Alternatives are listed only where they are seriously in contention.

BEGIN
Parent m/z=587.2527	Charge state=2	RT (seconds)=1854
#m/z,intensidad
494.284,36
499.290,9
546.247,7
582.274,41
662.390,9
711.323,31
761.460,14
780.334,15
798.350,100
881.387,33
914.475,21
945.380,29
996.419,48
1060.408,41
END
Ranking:
- LDM[Oxidation]SEFMER 99%
Modifications: oxidation on M3; Formula: C48H76N12O18S2; Calculated mass: 1172.4842 Da; Precursor error: +5.7 ppm; Explained intensity: 78%; Bonds covered: 5 of 8; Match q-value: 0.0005; Observed mass: 1172.491 Da
Peak assignments:
* 798.35 = y6
* 996.42 = y8-CH4SO
* 582.27 = y4
* 1060.41 = y8
* 881.39 = y7-CH4SO
* 711.32 = y5
* 945.38 = y7
* 780.33 = y6-H2O

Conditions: Source species: Arabidopsis thaliana. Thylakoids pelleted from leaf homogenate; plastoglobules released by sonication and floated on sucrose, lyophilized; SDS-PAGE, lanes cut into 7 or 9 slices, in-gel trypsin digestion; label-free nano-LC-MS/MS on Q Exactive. Recorded for this sample: strain: Col-0; time: 2.5 weeks growth; medium: soil, 16 hour photoperiod. enzyme=trypsin. Instrument | Q Exactive.